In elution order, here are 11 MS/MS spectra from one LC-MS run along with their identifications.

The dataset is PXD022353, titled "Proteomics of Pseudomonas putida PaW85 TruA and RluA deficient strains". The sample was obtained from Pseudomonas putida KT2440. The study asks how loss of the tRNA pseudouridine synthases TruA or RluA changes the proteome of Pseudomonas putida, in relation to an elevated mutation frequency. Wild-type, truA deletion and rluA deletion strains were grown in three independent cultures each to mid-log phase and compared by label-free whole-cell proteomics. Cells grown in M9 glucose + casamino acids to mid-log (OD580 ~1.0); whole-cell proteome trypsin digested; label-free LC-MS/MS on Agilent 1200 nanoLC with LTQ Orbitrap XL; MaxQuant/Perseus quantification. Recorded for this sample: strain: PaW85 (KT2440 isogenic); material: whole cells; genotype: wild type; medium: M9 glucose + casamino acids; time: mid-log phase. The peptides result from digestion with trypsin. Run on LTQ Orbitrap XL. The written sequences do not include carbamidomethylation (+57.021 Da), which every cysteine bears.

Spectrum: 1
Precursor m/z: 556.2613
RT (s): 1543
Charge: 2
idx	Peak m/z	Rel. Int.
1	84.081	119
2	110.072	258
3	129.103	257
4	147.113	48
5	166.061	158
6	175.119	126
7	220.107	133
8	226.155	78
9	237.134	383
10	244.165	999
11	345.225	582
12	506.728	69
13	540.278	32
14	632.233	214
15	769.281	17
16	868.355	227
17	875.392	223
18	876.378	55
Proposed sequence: VHSYEHDPK (99%)
Fragment assignments: 84.081 imm K-NH3, 110.072 imm H, 129.103 y1-H2O, 147.113 y1, 226.155 y2-H2O, 237.134 b2, 244.165 y2, 506.728 y8^2+, 868.355 b7, 875.392 y7

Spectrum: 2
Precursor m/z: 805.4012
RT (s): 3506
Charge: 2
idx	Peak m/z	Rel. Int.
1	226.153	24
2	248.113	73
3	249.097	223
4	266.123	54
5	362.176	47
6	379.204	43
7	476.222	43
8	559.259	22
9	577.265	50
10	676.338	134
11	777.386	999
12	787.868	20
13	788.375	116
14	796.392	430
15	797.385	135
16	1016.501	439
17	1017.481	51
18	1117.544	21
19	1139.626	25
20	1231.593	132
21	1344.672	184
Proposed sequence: QHLNTPSEEGQTLR (90%)
Fragment assignments: 248.113 b2-H2O, 249.097 b2-NH3, 266.123 b2, 362.176 b3-NH3, 379.204 b3, 476.222 b4-NH3, 577.265 b5-NH3, 796.392 precursor-H2O^2+, 1016.501 y9, 1117.544 y10, 1231.593 y11, 1344.672 y12

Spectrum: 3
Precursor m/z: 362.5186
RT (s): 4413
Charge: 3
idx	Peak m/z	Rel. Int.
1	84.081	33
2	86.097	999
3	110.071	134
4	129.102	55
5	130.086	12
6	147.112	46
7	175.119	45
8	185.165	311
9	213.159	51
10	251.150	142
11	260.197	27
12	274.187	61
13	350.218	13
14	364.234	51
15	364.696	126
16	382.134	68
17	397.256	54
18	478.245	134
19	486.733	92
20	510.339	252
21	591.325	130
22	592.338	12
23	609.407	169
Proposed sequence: LDEHLTAMR (99%)
Fragment assignments: 86.097 imm L/I, 110.071 imm H, 175.119 y1, 251.150 int HL, 364.696 y6^2+, 382.134 int DEH, 478.245 y4, 486.733 y8^2+, 591.325 y5

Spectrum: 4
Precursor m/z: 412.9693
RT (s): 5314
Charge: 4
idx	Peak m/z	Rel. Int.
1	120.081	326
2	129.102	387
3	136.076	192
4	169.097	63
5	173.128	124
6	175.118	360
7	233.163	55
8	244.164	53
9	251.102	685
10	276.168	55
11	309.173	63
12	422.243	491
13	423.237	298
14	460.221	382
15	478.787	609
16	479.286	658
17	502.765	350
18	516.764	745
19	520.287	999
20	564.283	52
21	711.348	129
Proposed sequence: SNEHTRPPLPPFTR (90%)
Fragment assignments: 120.081 imm F, 175.118 y1, 276.168 y2, 309.173 y5^2+, 423.237 y3, 460.221 b8^2+, 516.764 b9^2+, 520.287 y4

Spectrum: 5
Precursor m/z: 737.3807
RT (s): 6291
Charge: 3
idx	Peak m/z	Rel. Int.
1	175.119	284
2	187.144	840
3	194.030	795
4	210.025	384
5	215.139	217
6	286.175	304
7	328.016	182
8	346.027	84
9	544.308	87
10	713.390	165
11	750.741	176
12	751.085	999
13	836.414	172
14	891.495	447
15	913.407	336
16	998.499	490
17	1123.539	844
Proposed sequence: TIALAHSQHKPLSFAAACMR (90%)
Fragment assignments: 175.119 y1, 187.144 a2, 215.139 b2, 286.175 b3, 544.308 b10^2+, 913.407 y8, 998.499 y18^2+, 1123.539 y10

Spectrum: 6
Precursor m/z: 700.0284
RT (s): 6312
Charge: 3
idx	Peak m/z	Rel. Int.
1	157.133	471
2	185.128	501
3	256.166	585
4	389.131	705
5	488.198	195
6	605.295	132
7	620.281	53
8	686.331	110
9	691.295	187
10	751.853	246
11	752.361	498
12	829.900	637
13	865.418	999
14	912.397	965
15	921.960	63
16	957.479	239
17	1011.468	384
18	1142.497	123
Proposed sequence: ALAIAGVMGGEHSGVNTEKTR (90%)
Fragment assignments: 157.133 a2, 185.128 b2, 256.166 b3, 686.331 y13^2+, 751.853 y14^2+, 829.900 y16^2+, 865.418 y17^2+, 921.960 y18^2+, 957.479 y19^2+

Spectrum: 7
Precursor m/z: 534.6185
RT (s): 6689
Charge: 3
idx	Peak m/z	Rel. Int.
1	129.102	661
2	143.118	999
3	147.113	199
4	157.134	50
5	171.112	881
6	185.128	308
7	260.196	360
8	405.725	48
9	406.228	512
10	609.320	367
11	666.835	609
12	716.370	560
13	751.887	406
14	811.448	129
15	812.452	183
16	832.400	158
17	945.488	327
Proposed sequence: VAVDSGKLDDAAAELK (99%)
Fragment assignments: 129.102 y1-H2O, 143.118 a2, 147.113 y1, 171.112 b2, 260.196 y2, 609.320 y12^2+, 666.835 y13^2+, 716.370 y14^2+, 751.887 y15^2+, 832.400 y8, 945.488 y9

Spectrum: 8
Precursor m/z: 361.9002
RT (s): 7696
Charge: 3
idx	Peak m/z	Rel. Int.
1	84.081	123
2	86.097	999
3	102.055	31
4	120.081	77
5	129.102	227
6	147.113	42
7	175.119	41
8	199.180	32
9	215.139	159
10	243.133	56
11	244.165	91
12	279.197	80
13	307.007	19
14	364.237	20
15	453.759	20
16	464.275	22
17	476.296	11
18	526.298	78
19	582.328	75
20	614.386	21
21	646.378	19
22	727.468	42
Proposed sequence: LEILEKLPK via the M+1 peak (90%)
Fragment assignments: 84.081 imm K-NH3, 86.097 imm L/I, 102.055 imm E, 129.102 y1-H2O, 147.113 y1, 215.139 a2, 243.133 b2, 244.165 y2, 364.237 y6^2+, 476.296 y8-H2O^2+, 614.386 y5, 727.468 y6

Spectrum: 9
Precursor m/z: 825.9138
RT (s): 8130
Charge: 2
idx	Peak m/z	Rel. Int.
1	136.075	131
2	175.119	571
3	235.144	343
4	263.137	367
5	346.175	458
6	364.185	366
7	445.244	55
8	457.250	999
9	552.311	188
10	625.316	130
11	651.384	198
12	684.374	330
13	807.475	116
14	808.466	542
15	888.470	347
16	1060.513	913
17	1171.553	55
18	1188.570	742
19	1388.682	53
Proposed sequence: VYTVQGDGFGGLPGQR (99%)
Fragment assignments: 136.075 imm Y, 175.119 y1, 235.144 a2, 263.137 b2, 346.175 b3-H2O, 364.185 b3, 445.244 b4-H2O, 457.250 y4, 684.374 y7, 888.470 y9, 1060.513 y11, 1171.553 y12-NH3, 1188.570 y12, 1388.682 y14

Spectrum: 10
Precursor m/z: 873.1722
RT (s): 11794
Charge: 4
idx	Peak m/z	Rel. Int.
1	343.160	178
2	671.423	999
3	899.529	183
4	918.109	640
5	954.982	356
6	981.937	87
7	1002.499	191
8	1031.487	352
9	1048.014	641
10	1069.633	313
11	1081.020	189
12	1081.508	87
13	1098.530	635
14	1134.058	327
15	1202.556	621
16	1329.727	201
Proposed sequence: VKQGSGNFGYNAATGEYGDMIEMGILDPAKVTR (90%)
Fragment assignments: 671.423 y6, 899.529 y8, 954.982 y17^2+, 1048.014 y19^2+, 1069.633 y10, 1098.530 y20^2+, 1134.058 y21^2+, 1329.727 y12

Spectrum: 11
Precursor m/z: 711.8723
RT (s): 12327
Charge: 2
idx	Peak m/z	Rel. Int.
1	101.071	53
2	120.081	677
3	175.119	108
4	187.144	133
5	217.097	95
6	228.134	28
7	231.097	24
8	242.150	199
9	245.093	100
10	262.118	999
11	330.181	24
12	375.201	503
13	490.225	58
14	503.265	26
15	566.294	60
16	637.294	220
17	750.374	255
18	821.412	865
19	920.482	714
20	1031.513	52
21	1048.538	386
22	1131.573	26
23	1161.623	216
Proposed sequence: FNLQVALFDAER (99%)
Fragment assignments: 101.071 imm Q, 120.081 imm F, 175.119 y1, 228.134 int NL, 242.150 int LQ, 245.093 b2-NH3, 262.118 b2, 375.201 b3, 490.225 y4, 503.265 b4, 637.294 y5, 750.374 y6, 821.412 y7, 920.482 y8, 1031.513 b9-NH3, 1048.538 b9, 1161.623 y10